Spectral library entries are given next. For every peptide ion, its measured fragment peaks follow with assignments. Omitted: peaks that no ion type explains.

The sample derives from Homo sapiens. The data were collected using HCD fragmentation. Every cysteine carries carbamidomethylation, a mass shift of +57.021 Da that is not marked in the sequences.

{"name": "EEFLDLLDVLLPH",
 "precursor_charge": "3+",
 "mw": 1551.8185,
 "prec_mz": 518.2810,
 "masses": [110.072,120.081,138.066,156.077,183.150,185.165,187.108,199.181,201.124,211.144,213.160,215.103,227.176,229.119,231.096,233.165,235.119,241.082,253.130,259.092,261.160,277.118,328.188,342.203,348.204,366.214,376.187,388.151,390.203,406.161,457.231,479.298,489.274,501.235,505.231,578.367,616.262,634.272,693.395,719.367,729.347,747.357],
 "heights": [179,224,10,499,16,45,195,39,91,20,25,92,28,137,23,65,770,58,1000,66,41,23,72,60,22,118,202,135,12,49,14,127,14,54,22,43,97,70,42,12,25,60],
 "label": ["immonium H","immonium F","y1-H2O+","y1+","internal-LP-CO","internal-VL-CO","internal-DV-CO","internal-LL-CO","internal-LD-CO","internal-LP","internal-VL","internal-DV","internal-LL","internal-LD","a2+","internal-FL-CO","y2-H2O+","b2-H2O+","y2+","b2+","internal-FL","internal-EF","internal-LDV","internal-LDL","y3-H2O+","y3+","internal-FLD","b3-H2O+","internal-EFL","b3+","internal-DLLD","y4+","internal-FLDL","b4-H2O+","internal-EFLD","y5+","b5-H2O+","b5+","y6+","a6+","b6-H2O+","b6+"]}
P(correct): 99%